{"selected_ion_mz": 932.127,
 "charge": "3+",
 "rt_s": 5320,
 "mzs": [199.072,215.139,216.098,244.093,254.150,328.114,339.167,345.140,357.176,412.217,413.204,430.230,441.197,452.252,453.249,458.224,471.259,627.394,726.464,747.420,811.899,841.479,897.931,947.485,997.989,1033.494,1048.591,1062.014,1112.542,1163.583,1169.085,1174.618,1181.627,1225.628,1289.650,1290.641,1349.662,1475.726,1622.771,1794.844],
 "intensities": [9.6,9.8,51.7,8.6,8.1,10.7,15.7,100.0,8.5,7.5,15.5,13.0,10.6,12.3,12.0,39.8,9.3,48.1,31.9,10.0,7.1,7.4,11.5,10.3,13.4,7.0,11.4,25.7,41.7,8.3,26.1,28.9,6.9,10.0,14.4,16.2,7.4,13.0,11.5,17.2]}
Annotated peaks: b3 at 345.140, b2 at 216.098, y5 at 627.394, y20^2 at 1112.542, b4 at 458.224, y6 at 726.464, y10 at 1174.618, y21^2 at 1169.085, y19^2 at 1062.014, y15 at 1794.844, int. NEI-H2O at 339.167, y11 at 1289.650, y17^2 at 997.989, a4 at 430.230, y12 at 1475.726, y15^2 at 897.931, y13 at 1622.771, b3-NH3 at 328.114, b4-NH3 at 441.197, y22^2 at 1225.628, int. IT at 215.139, b2-NH3 at 199.072, int. NE at 244.093, int. NEI at 357.176, y7 at 841.479, y13^2 at 811.899, y18^2 at 1033.494
ID: TNEIITGATVGDFWDGFEDVPNRLK - high
Chemical formula: C125H188N32O41 | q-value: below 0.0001 | Protein match: Lysine-specific demethylase 3A (KDM3A, Q9Y4C1) | Protein positions: 1011-1035 | Taxon: Homo sapiens | Neutral mass: 2793.359 Da

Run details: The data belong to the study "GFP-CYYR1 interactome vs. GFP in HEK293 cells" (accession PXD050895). Origin (species): Homo sapiens. Sample conditions: strain: HEK293; material: cell lysate; extract: GFP-Trap affinity pull-down. The enzyme used for digestion was trypsin. Fragmentation was carried out by HCD, with Q Exactive HF-X as the instrument.